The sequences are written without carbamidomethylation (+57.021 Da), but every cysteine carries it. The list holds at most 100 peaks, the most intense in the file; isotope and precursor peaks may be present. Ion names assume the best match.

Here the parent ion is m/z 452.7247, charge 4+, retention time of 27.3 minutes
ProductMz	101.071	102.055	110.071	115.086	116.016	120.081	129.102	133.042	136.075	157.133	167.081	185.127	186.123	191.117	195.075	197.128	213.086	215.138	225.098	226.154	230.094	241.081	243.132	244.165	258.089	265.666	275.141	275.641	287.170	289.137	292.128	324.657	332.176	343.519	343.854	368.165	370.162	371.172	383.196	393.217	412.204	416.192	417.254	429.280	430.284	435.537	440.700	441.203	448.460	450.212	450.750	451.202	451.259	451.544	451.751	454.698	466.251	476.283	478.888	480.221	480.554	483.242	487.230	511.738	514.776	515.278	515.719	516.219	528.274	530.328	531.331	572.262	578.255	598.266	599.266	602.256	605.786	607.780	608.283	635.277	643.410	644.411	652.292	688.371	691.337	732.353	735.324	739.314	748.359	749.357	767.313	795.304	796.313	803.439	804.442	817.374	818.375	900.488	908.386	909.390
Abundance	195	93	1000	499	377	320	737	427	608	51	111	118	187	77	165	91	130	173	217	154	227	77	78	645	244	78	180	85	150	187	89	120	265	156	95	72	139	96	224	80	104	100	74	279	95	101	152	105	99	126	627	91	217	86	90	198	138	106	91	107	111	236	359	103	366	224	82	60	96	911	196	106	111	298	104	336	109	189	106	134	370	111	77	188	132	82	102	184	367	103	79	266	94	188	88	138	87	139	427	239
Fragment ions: 244.165 (y2) | 429.280 (y4) | 530.328 (y5) | 265.666 (y5 2+) | 643.410 (y6) | 803.439 (y7) | 900.488 (y8) | 450.750 (y8 2+) | 243.132 (b2) | 528.274 (b4) | 691.337 (b5) | 748.359 (b6) | 908.386 (b7) | 454.698 (b7 2+) | 129.102 (y1-H2O) | 226.154 (y2-H2O) | 393.217 (y7-H2O 2+) | 191.117 (b3-H2O 2+) | 215.138 (a2) | 287.170 (internal-TGK) | 371.172 (internal-PCI) | 578.255 (internal-EREY) | 102.055 (imm(E)) | 133.042 (imm(C(cam))) | 136.075 (imm(Y)) | 430.284 (y4 isotope) | 531.331 (y5 isotope) | 644.411 (y6 isotope) | 749.357 (b6 isotope) | 804.442 (y7 isotope) | 909.390 (b7 isotope)
Top hit: LEREYGCPCITGKPK
Confidence: confident, 99%
PTMs: only the fixed ones
Chemical formula: C77H126N22O24S2
Precursor error: -3.3 ppm
Share of listed intensity explained: 41%
Backbone bonds with an ion: 10 of 14
Protein match: Elongation factor G, mitochondrial (GFM1, Q96RP9)
Protein positions: 508-522
Protein's organism: Homo sapiens

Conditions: Material from Homo sapiens was analysed. Sample details: extract: whole proteome; method: triplex SILAC (light/medium/heavy), basic reversed-phase fractionation, Q Exactive; silac mix: light lenalidomide 1 uM, medium lenalidomide 10 uM, heavy DMSO; fraction: 21. The proteins had been digested by trypsin. Spectra were acquired by HCD fragmentation.